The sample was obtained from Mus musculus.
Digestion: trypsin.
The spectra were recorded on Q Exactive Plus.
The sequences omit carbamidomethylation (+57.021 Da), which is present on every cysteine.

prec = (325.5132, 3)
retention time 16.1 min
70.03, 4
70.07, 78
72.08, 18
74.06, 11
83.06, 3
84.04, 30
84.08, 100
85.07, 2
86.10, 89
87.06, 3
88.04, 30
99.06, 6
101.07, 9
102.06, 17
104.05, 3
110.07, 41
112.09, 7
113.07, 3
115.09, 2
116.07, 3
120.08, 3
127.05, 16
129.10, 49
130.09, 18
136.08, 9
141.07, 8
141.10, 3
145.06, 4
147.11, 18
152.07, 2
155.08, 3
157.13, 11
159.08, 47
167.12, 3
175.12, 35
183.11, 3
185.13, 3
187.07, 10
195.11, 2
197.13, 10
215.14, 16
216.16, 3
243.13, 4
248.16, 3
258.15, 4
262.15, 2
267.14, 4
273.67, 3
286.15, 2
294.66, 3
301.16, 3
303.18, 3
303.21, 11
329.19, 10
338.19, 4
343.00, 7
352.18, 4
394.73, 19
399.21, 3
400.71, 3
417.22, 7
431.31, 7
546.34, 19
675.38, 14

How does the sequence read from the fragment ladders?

The neutral mass of the precursor (m/z 325.5132, 3+) is 973.518 Da.

y series | from C-terminus | start H2O + H+ (19.018):
y1 175.12: +156.10 = R
y2 303.21: +128.09 = K
y3 431.31: +128.10 = K
y4 546.34: +115.03 = D
y5 675.38: +129.04 = E
MH+ exceeds the last y ion by 299.15, corresponding to a gap consistent with L/I + W

These singly charged ions give only part of the sequence: [299.15]EDKKR.

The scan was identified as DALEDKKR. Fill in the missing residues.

299.15 Da is DAL, whose residues add up to 299.148.
Its calculated mass is 973.519 Da, and the precursor gives 973.518.

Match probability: 99%
Peaks accounted for:
imm K-NH3: 84.08
imm L/I: 86.10
a2: 159.08
y1: 175.12
a1: 88.04
imm E-H2O: 84.04
y4: 546.34
y6^2+: 394.73
imm E: 102.06
y5: 675.38
y2: 303.21
y5-H2O^2+: 329.19
b2: 187.07
imm R-NH3: 112.09
y3: 431.31
y5^2+: 338.19
y3^2+: 216.16
y4^2+: 273.67